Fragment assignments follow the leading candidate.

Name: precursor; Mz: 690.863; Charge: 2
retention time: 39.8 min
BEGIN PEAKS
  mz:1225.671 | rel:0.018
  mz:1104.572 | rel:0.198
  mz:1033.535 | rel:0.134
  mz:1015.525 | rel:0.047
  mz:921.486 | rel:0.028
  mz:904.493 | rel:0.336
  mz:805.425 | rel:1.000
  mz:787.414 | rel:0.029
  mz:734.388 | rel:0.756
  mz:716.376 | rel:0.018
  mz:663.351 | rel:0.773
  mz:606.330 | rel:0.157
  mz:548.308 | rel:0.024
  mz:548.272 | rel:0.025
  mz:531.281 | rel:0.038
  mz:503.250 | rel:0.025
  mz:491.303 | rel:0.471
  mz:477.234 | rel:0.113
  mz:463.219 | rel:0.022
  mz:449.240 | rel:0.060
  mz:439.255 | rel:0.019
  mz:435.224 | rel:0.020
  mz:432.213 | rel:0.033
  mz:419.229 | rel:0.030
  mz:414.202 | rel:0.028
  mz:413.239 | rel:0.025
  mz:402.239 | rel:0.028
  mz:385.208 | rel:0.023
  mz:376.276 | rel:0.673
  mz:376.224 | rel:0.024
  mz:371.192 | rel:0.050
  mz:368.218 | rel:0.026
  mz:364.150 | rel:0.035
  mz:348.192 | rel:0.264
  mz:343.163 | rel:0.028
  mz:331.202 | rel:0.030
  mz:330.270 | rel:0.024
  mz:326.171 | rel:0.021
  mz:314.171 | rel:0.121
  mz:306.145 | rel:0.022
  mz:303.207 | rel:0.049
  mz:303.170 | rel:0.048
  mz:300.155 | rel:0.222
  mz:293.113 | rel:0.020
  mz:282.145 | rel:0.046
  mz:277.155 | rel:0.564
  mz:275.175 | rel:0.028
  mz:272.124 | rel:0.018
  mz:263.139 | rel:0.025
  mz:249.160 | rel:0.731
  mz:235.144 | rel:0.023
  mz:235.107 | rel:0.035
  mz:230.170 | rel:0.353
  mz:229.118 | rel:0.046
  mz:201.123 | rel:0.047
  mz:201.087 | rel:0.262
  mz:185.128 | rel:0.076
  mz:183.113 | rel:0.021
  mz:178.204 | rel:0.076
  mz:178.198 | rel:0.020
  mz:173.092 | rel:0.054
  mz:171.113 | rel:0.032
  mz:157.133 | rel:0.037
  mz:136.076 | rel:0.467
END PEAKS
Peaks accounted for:
376.28: y1
491.30: y2
606.33: y3
663.35: y4
734.39: y5
805.43: y6
904.49: y7
1033.54: y8
1104.57: y9
277.16: b2
348.19: b3
477.23: b4
716.38: y5-H2O
787.41: y6-H2O
1015.53: y8-H2O
249.16: a2
449.24: a4
157.13: int. LA-CO
171.11: int. VA
173.09: int. AE-CO
185.13: int. LA
201.09: int. AE
201.12: int. EV-CO
229.12: int. EV
282.15: int. AEV-H2O
300.16: int. AEV
314.17: int. LAE
371.19: int. AEVA
413.24: int. LAEV
136.08: imm Y
230.17: tag ion
Potential peptides:
- YLAEVAAGDDK[TMT6plex] (prob. 99%)
Modifications: a TMT 6/10/11-plex tag on K11; Formula: C58[13C]4H98N13[15N]O21; Theoretical neutral mass: 1379.7136 Da; Intensity explained: 90%; Backbone bonds with an ion: 9 of 10; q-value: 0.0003; Organism: Mus musculus

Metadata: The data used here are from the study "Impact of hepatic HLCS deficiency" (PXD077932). The sample material stems from Mus musculus. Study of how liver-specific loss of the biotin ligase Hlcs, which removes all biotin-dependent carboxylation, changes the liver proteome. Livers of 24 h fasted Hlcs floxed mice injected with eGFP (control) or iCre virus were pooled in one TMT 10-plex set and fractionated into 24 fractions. Experimental condition: run type: fraction series; material: liver; genotype: Hlcs floxed; time: 24 h fasted; tmt mix: eGFP-injected control and iCre-injected Hlcs liver knockout; fraction: 9. Digestion: trypsin. Mass spectrometer Orbitrap Fusion Lumos, fragmentation HCD.